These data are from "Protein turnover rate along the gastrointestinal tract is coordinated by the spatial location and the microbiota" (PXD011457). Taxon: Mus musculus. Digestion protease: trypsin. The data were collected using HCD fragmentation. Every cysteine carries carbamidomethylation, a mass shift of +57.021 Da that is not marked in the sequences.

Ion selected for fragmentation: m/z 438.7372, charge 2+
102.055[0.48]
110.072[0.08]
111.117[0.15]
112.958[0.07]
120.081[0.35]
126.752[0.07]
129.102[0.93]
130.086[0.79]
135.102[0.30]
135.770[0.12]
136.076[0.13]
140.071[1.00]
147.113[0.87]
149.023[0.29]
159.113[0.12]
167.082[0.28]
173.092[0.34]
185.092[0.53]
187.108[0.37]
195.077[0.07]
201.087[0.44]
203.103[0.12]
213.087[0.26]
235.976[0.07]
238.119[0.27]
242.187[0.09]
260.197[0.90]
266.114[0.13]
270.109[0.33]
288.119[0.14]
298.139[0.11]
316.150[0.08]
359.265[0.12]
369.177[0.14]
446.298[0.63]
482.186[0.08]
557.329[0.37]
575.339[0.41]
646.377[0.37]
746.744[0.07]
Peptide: ETAESVLK
Estimated probability: 0.90
Elemental formula: C37H65N9O15
Intensity explained: 66%
Cleavages seen: 6 of 7
Precursor neutral mass: 875.460 Da
Order not fixed by the main ion series: E1-T2
Fragment ions: a1 at 102.055, y1-H2O at 129.102, y1-NH3 at 130.086, y1 at 147.113, int SV-CO at 159.113, int TA at 173.092, int SV at 187.108, int AE at 201.087, a2 at 203.103, b2-H2O at 213.087, y2-H2O at 242.187, y2 at 260.197, int AES-H2O at 270.109, int AES at 288.119, int ESV-H2O at 298.139, int ESV at 316.150, y3 at 359.265, y4 at 446.298, y5-H2O at 557.329, y5 at 575.339, y6 at 646.377